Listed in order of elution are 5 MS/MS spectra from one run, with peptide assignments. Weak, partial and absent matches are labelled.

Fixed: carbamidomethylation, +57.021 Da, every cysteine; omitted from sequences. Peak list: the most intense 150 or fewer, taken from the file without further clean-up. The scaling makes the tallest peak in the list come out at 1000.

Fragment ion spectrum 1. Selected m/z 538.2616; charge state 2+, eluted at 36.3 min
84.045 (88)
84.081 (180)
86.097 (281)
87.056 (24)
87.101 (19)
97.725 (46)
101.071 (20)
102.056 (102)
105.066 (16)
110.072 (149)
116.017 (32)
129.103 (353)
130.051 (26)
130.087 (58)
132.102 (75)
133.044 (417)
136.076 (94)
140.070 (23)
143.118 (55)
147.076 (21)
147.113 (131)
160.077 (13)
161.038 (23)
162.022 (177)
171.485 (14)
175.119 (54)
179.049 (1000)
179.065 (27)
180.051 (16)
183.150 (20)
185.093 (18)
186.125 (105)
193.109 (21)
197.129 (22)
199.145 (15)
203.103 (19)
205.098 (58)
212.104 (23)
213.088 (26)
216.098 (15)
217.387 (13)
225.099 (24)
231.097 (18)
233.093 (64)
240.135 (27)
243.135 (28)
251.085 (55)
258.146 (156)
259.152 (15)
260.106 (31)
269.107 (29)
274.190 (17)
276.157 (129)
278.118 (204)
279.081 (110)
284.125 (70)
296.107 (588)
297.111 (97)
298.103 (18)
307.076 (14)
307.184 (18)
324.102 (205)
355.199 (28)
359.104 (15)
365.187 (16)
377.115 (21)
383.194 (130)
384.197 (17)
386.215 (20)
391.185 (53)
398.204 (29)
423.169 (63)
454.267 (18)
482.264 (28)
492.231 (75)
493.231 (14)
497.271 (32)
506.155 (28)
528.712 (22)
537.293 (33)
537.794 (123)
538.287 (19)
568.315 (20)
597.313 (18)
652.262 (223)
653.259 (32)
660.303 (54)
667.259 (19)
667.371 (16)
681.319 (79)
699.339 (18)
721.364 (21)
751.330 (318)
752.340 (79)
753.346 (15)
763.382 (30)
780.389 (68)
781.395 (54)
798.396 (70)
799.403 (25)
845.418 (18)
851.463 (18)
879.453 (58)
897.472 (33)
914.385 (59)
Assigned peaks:
- y1+, 179.049
- y2+, 278.118
- y6+, 660.303
- y8+, 845.418
- b2+, 231.097
- b7+, 699.339
- b8+, 798.396
- b9+, 897.472
- y1-H2O+, 161.038
- y2-H2O+, 260.106
- b2-H2O+, 213.088
- b4-H2O+, 398.204
- b7-H2O+, 681.319
- b8-H2O+, 780.389
- b8-NH3++, 391.185
- b9-H2O+, 879.453
- a1+, 102.056
- a2+, 203.103
- internal PGE, 284.125
- internal PGEV, 383.194
- internal PGEVV, 482.264
- imm E-H2O, 84.045
- imm K-NH3, 84.081
- imm C(cam), 133.044
- y1+ isotope, 180.051
- internal PGEV isotope, 384.197
- b8-H2O+ isotope, 781.395
- b8+ isotope, 799.403
Shortlist:
- ETGKPGEVVC, 99%

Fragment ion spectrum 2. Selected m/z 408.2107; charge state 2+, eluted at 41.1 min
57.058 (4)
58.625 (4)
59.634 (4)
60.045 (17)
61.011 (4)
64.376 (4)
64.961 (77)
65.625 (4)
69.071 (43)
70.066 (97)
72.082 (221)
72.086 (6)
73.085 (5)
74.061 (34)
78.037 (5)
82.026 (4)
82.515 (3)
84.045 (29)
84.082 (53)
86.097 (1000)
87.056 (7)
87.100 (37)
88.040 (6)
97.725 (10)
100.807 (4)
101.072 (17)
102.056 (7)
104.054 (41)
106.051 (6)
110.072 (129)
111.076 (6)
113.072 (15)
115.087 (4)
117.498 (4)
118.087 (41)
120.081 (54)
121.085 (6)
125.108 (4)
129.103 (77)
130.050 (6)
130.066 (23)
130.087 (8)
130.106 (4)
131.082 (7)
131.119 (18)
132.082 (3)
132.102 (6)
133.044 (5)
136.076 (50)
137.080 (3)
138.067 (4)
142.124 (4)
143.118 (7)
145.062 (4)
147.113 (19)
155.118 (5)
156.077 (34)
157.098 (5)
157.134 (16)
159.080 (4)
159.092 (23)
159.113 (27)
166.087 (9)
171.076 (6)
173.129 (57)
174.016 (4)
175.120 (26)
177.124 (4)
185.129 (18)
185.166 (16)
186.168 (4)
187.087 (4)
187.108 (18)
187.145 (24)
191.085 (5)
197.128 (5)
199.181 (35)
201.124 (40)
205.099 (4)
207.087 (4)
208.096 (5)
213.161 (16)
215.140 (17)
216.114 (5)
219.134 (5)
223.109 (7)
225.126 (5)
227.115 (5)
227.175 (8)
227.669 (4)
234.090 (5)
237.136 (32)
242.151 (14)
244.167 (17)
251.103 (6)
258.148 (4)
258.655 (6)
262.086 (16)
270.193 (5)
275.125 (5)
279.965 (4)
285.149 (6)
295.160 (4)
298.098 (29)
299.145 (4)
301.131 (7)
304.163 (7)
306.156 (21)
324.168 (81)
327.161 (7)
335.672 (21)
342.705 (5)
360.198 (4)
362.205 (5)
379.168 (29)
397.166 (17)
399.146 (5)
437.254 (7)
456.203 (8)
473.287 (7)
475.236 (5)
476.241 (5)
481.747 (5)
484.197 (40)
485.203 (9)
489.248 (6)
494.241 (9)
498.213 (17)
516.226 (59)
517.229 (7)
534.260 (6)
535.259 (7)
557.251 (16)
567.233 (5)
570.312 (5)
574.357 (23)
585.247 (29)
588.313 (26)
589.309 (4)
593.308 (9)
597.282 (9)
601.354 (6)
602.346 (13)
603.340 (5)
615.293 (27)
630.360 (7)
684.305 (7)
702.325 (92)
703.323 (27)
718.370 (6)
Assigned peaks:
- y1+, 118.087
- y2+, 219.134
- y3+, 379.168
- y4+, 516.226
- y5+, 615.293
- y6+, 702.325
- b2+, 201.124
- b4+, 437.254
- b5+, 597.282
- b5++, 299.145
- y4-H2O+, 498.213
- a2+, 173.129
- internal SV-CO, 159.113
- internal SV, 187.108
- internal CT-CO, 234.090
- internal VH, 237.136
- internal CT, 262.086
- internal HC, 298.098
- internal SVH-H2O, 306.156
- internal SVH, 324.168
- internal VHC, 397.166
- internal HCT, 399.146
- internal SVHC, 484.197
- imm S, 60.045
- imm V, 72.082
- imm T, 74.061
- imm L/I, 86.097
- imm H, 110.072
- imm C(cam), 133.044
- imm V isotope, 73.085
- imm L/I isotope, 87.100
- imm H isotope, 111.076
- internal SVHC isotope, 485.203
- y4+ isotope, 517.229
- y6+ isotope, 703.323
Shortlist:
- ISVHCTV, 70%

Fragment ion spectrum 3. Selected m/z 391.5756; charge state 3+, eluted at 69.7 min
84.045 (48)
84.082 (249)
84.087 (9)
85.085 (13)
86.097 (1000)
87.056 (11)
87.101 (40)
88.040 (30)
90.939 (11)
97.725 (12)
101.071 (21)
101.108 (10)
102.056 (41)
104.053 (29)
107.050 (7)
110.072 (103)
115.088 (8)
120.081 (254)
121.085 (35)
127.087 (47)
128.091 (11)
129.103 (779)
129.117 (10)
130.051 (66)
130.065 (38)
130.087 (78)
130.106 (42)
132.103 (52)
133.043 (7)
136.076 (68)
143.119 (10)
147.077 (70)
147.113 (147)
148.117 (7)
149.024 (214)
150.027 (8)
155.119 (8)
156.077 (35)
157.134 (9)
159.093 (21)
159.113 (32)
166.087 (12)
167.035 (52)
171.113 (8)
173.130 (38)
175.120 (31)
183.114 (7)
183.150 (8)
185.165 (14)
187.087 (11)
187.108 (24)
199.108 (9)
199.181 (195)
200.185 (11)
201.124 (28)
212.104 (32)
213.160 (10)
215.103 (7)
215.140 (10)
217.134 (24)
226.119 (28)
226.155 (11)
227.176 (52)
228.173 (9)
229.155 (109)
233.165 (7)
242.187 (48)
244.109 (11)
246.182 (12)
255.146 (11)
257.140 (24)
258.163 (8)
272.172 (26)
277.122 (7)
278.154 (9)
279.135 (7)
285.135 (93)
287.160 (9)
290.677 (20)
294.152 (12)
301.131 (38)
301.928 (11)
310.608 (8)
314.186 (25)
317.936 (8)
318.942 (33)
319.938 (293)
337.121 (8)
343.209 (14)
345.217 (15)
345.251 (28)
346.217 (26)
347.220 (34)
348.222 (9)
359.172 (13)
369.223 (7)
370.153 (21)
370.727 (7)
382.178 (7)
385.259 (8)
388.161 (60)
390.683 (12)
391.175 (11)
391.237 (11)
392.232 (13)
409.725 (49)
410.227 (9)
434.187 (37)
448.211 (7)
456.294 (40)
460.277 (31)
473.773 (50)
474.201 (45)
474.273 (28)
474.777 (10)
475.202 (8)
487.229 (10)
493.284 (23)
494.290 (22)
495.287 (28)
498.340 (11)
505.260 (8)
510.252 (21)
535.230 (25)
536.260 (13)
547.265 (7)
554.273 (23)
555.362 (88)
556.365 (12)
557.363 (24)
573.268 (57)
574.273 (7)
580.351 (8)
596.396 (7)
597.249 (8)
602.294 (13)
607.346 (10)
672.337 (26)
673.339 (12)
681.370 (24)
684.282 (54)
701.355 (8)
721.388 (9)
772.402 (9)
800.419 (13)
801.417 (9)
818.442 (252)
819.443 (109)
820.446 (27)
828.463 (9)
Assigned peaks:
- y1+, 147.113
- y2+, 246.182
- y3+, 345.251
- y3++, 173.130
- y4+, 460.277
- y5+, 607.346
- y6+, 721.388
- y7+, 818.442
- y7++, 409.725
- y8++, 473.773
- b2+, 227.176
- b7+, 828.463
- y1-H2O+, 129.103
- y1-NH3+, 130.087
- y2-H2O+, 228.173
- y2-NH3+, 229.155
- a2+, 199.181
- internal PNF, 359.172
- internal PNFD, 474.201
- internal PNFDV, 573.268
- internal PNFDVV, 672.337
- imm K-NH3, 84.082
- imm L/I, 86.097
- imm N, 87.056
- imm D, 88.040
- imm K, 101.108
- imm F, 120.081
- imm K-NH3 isotope, 85.085
- imm L/I isotope, 87.101
- imm F isotope, 121.085
- y1+ isotope, 148.117
- a2+ isotope, 200.185
- y7++ isotope, 410.227
- y8++ isotope, 474.273
- y8++ 2nd isotope, 474.777
- internal PNFD isotope, 475.202
- internal PNFDV isotope, 574.273
- internal PNFDVV isotope, 673.339
- y7+ isotope, 819.443
- y7+ 2nd isotope, 820.446
Shortlist:
- LLKPNFDVVK, 99%

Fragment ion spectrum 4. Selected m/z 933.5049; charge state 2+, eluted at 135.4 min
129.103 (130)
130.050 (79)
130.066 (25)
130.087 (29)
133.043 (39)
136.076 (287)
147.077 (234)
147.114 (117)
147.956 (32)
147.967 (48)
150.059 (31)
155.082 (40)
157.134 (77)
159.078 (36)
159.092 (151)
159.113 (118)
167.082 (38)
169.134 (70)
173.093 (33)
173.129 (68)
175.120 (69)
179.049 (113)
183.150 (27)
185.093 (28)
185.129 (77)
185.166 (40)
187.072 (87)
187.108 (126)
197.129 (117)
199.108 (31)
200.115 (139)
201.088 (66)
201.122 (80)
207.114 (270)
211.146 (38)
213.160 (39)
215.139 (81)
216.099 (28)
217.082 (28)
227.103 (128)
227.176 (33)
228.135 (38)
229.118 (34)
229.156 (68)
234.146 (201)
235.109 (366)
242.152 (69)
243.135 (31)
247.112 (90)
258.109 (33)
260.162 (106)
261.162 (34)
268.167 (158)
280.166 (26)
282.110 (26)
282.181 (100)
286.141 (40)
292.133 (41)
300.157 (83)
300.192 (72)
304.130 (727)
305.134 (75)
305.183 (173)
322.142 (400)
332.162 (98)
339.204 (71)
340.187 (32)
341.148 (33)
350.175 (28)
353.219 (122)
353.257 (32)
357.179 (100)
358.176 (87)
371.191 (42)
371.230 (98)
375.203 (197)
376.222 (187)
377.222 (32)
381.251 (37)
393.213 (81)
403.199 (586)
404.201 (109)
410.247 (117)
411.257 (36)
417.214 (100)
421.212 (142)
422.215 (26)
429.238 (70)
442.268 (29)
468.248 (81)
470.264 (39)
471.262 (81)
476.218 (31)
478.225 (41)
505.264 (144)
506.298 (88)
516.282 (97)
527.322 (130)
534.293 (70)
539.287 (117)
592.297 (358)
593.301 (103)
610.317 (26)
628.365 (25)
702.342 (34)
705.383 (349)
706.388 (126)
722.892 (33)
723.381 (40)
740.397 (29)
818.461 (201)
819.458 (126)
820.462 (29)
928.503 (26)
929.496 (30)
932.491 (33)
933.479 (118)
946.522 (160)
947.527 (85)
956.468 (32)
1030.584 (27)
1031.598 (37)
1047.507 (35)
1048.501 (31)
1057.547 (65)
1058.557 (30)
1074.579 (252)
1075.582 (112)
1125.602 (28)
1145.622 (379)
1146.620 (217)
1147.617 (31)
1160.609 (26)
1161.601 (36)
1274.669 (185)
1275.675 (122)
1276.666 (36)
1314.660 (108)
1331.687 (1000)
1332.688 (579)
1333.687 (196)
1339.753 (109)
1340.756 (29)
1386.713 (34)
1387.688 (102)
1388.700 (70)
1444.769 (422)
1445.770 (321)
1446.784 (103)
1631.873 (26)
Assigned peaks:
- y1+, 147.114
- y2+, 234.146
- y3+, 305.183
- y4+, 376.222
- y5+, 505.264
- y6+, 592.297
- y7+, 705.383
- y8+, 818.461
- y9+, 946.522
- y10+, 1074.579
- y11+, 1145.622
- y12+, 1274.669
- y13+, 1331.687
- y14+, 1444.769
- y14++, 722.892
- b2+, 235.109
- b3+, 322.142
- b4+, 421.212
- b5+, 534.293
- b10+, 1047.507
- b11+, 1160.609
- y1-H2O+, 129.103
- y1-NH3+, 130.087
- y9-H2O+, 928.503
- y9-NH3+, 929.496
- y10-NH3+, 1057.547
- y13-NH3+, 1314.660
- b3-H2O+, 304.130
- b4-H2O+, 403.199
- b5-H2O+, 516.282
- b7-H2O+, 702.342
- a2+, 207.114
- a4+, 393.213
- a5+, 506.298
- internal AS, 159.078
- internal SV-CO, 159.113
- internal EA-CO, 173.093
- internal VL-CO, 185.166
- internal GE, 187.072
- internal SV, 187.108
- internal EA, 201.088
- internal VL, 213.160
- internal SE, 217.082
- internal IL, 227.176
- internal QI, 242.152
- internal GEA, 258.109
- internal SVL-H2O, 282.181
- internal LGE, 300.157
- internal SVL, 300.192
- internal YSV-H2O, 332.162
- internal YSV, 350.175
- internal QILS, 442.268
- imm Y, 136.076
- b3-H2O+ isotope, 305.134
- y4+ isotope, 377.222
- b4-H2O+ isotope, 404.201
- b4+ isotope, 422.215
- y6+ isotope, 593.301
- y7+ isotope, 706.388
- y8+ isotope, 819.458
- y8+ 2nd isotope, 820.462
- y9+ isotope, 947.527
- b10+ isotope, 1048.501
- y10-NH3+ isotope, 1058.557
- y10+ isotope, 1075.582
- y11+ isotope, 1146.620
- y11+ 2nd isotope, 1147.617
- y12+ isotope, 1275.675
- y13+ isotope, 1332.688
- y13+ 2nd isotope, 1333.687
- y14+ isotope, 1445.770
- y14+ 2nd isotope, 1446.784
Shortlist:
- AYSVLGEAQQILSEAASK at M+1, 90%

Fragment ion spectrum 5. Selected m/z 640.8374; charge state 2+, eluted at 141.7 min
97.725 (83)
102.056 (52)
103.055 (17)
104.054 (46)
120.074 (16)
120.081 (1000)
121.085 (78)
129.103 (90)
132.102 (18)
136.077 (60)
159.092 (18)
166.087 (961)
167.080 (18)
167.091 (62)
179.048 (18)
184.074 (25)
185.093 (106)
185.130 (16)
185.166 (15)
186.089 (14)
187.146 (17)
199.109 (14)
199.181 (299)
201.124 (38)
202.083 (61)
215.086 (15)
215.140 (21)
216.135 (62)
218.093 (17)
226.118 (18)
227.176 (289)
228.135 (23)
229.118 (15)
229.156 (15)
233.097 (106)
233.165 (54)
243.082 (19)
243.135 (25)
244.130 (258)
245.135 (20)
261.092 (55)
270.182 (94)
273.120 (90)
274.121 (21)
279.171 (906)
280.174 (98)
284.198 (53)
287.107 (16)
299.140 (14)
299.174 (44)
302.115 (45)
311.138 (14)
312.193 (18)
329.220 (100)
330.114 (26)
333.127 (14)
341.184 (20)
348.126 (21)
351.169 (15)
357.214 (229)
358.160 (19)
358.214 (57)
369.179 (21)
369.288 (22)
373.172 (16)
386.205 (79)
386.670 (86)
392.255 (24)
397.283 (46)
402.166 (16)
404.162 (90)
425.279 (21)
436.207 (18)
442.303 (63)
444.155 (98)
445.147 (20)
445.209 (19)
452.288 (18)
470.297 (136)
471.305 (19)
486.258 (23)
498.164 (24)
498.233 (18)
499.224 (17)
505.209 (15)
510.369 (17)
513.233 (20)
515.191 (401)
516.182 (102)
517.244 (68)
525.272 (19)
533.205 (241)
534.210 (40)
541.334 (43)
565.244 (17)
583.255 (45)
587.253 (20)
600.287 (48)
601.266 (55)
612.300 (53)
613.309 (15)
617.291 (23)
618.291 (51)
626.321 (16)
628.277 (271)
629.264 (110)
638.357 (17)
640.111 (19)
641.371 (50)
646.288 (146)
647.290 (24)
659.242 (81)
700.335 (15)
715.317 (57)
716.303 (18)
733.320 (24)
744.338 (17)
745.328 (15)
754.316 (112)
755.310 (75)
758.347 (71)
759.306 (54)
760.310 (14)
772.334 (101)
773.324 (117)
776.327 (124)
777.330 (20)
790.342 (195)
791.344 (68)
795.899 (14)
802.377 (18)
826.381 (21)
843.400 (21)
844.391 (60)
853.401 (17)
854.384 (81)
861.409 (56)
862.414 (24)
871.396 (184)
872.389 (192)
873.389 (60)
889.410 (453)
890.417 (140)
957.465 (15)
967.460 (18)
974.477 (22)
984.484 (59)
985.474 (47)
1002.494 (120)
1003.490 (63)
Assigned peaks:
- y1+, 166.087
- y2+, 279.171
- y3+, 392.255
- b2+, 261.092
- b3+, 348.126
- b5+, 533.205
- b6+, 646.288
- b7+, 733.320
- b8+, 790.342
- b9+, 889.410
- b10+, 1002.494
- b2-H2O+, 243.082
- b3-H2O+, 330.114
- b4-H2O+, 444.155
- b5-H2O+, 515.191
- b5-NH3+, 516.182
- b6-H2O+, 628.277
- b6-NH3+, 629.264
- b8-H2O+, 772.334
- b9-H2O+, 871.396
- b9-NH3+, 872.389
- b10-H2O+, 984.484
- b10-NH3+, 985.474
- a1+, 102.056
- a2+, 233.097
- a5+, 505.209
- a6+, 618.291
- internal SN-H2O, 184.074
- internal AI, 185.130
- internal NA, 186.089
- internal IL-CO, 199.181
- internal IS, 201.124
- internal SN, 202.083
- internal SGV-H2O, 226.118
- internal IL, 227.176
- internal SGV, 244.130
- internal GVI, 270.182
- internal SNA, 273.120
- internal NAI, 299.174
- internal ISGV, 357.214
- internal SNAI, 386.205
- internal MSNA, 404.162
- imm M, 104.054
- imm F, 120.081
- imm F isotope, 121.085
- y1+ isotope, 167.091
- internal SGV isotope, 245.135
- internal SNA isotope, 274.121
- y2+ isotope, 280.174
- b5+ isotope, 534.210
- b6+ isotope, 647.290
- b8+ isotope, 791.344
- b9-NH3+ isotope, 873.389
- b9+ isotope, 890.417
- b10+ isotope, 1003.490
Shortlist:
- EMSNAISGVILF, 99%

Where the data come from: organism=Nematostella vectensis. Three female polyps per tube frozen in liquid nitrogen, lysed in 8 M urea/400 mM ammonium bicarbonate, centrifuged, BCA assay; 10 µg protein analysed by LC-MS/MS on Q Exactive Plus, label-free quantification, technical triplicates. Conditions of this sample: material: whole polyps (3 females pooled); strain: North Carolina population; treatment: control (20 °C, normal conditions). Protease used: trypsin. Dissociation method: HCD.